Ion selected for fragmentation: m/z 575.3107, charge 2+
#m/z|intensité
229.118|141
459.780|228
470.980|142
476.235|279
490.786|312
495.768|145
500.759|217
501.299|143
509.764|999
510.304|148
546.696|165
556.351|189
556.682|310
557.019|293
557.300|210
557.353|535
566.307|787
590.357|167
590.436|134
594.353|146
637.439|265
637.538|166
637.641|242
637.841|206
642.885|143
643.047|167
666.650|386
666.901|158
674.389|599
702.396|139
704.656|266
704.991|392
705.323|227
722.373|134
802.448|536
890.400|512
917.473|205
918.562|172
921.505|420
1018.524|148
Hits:
1. VEAKFVQDTL (99%)
PTMs: none
Formula: C52H84N12O17
Theoretical neutral mass: 1148.6077 Da
Precursor mass error: -0.8 ppm
Cleavages seen: 6 of 9
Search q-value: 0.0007
Organism: Homo sapiens
Fragment annotation:
m/z 509.76: b9++
m/z 566.31: p-H2O++
m/z 674.39: b6
m/z 802.45: b7
m/z 921.51: y8
m/z 476.24: y4
m/z 500.76: b9-H2O++
m/z 917.47: b8
m/z 1018.52: b9
m/z 229.12: b2
m/z 722.37: y6

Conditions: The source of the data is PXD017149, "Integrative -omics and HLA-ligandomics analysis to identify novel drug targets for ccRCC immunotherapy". This sample is of Homo sapiens origin. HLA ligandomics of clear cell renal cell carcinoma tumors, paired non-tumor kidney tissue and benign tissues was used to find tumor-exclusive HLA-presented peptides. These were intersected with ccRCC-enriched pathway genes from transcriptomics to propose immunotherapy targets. Sample conditions: material: non-tumor kidney tissue; clinical group: non-tumor tissue of ccRCC patient. Digestion protocol: none (no protease). Data were collected with CID fragmentation on LTQ Orbitrap.